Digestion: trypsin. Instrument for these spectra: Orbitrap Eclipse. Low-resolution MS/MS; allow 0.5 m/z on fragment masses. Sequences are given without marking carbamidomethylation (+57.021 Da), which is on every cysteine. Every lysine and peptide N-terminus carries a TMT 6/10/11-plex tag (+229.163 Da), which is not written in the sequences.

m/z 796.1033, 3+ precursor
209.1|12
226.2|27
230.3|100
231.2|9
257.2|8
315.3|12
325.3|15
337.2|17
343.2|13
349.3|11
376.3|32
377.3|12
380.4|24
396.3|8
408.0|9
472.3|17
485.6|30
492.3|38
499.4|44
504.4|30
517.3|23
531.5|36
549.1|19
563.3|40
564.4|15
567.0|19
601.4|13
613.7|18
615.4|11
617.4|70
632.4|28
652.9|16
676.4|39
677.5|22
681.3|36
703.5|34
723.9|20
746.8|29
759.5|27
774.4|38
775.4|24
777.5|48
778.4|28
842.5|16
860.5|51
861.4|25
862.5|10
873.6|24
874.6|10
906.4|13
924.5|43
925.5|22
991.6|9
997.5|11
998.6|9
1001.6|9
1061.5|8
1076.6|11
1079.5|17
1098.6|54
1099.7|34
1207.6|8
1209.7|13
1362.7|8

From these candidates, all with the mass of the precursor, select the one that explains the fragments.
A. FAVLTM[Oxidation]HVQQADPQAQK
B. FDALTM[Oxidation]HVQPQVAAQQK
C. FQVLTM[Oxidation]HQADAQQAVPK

(B)

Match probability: 99%
Ion assignments:
| m/z | ion |
|---|---|
| 349.3 | a(1) |
| 376.3 | y(1) |
| 492.3 | b(2) |
| 504.4 | y(2) |
| 531.5 | b(7)^2 |
| 563.3 | b(3) |
| 564.4 | b(3) 13C |
| 613.7 | y(9)^2 |
| 615.4 | y(3)-NH3 |
| 632.4 | y(3) |
| 676.4 | b(4) |
| 677.5 | b(4) 13C |
| 703.5 | y(4) |
| 759.5 | b(5)-H2O |
| 774.4 | y(5) |
| 775.4 | y(5) 13C |
| 777.5 | b(5) |
| 778.4 | b(5) 13C |
| 842.5 | b(13)^2 |
| 873.6 | y(6) |
| 874.6 | y(6) 13C |
| 906.4 | b(6)-H2O |
| 924.5 | b(6) |
| 925.5 | b(6) 13C |
| 1001.6 | y(7) |
| 1061.5 | b(7) |
| 1098.6 | y(8) |
| 1099.7 | y(8) 13C |
| 1209.7 | y(9)-NH3 |